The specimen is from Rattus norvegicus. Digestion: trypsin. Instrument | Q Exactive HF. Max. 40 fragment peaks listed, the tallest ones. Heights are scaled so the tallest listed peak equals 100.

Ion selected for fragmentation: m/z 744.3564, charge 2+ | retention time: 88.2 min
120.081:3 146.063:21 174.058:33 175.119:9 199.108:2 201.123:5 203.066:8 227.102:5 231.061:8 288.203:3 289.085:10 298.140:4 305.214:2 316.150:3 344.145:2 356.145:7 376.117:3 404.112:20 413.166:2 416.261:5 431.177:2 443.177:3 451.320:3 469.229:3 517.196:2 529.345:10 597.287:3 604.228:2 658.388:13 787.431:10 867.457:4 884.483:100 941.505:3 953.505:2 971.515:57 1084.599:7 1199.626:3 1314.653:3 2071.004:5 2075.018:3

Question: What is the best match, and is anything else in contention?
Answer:
- (ac)-MDDLSPEEIQLR - secure

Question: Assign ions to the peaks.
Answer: a1 at 146.063, b1 at 174.058, y1 at 175.119, internal PE-CO at 199.108, internal LS at 201.123, internal DD-CO at 203.066, internal PE at 227.102, internal DD at 231.061, y2 at 288.203, b2 at 289.085, internal DLS-H2O at 298.140, internal DLS at 316.150, internal DDL at 344.145, internal PEE at 356.145, a3 at 376.117, b3 at 404.112, y3 at 416.261, internal DDLS at 431.177, internal SPEE at 443.177, internal PEEI at 469.229, b4 at 517.196, y4 at 529.345, internal PEEIQ at 597.287, b5 at 604.228, y5 at 658.388, y6 at 787.431, y7-NH3 at 867.457, y7 at 884.483, y8-H2O at 953.505, y8 at 971.515, y9 at 1084.599, y10 at 1199.626, y11 at 1314.653